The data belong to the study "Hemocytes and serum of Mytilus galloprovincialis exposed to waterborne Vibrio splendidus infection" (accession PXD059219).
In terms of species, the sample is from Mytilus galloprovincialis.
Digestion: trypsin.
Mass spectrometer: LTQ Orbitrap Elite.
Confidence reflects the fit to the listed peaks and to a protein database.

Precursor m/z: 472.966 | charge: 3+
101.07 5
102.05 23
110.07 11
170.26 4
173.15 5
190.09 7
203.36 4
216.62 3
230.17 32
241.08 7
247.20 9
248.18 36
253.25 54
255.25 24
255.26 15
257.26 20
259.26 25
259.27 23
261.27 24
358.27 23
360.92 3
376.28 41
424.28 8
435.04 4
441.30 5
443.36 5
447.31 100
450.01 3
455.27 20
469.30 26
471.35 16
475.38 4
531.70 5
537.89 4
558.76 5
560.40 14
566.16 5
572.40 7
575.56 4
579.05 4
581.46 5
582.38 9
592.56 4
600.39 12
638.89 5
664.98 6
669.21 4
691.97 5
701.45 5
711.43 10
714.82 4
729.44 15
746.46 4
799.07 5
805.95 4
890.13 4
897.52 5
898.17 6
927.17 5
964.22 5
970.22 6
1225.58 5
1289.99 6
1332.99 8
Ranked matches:
- K[+229.1629]LEEQIAK[+229.1629] (confidence 0.90)
- [+229.1629]-KLEEQIAK[+229.1629] (confidence 0.05)
PTMs: a TMT 6/10/11-plex tag on K1 and a TMT 6/10/11-plex tag on K8; Elemental formula: C58[13C]8H115N13[15N]2O18; Cleavages seen: 6 of 7; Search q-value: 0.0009; Source protein: Superoxide dismutase, Cu-Zn family (MGAL_10B006249, A0A8B6H5V4); Residues: 57-64; Species: Mytilus galloprovincialis; Observed mass: 1415.876 Da; Stretches of unproven order: K1-L2
Peak labels (best match): 101.07 immonium Q, 102.05 immonium E, 230.17 whole tag, 358.27 y1-H2O, 376.28 y1, 443.36 a2, 447.31 y2, 471.35 b2, 560.40 y3, 572.40 a3, 582.38 b3-H2O, 600.39 b3, 711.43 b4-H2O, 729.44 b4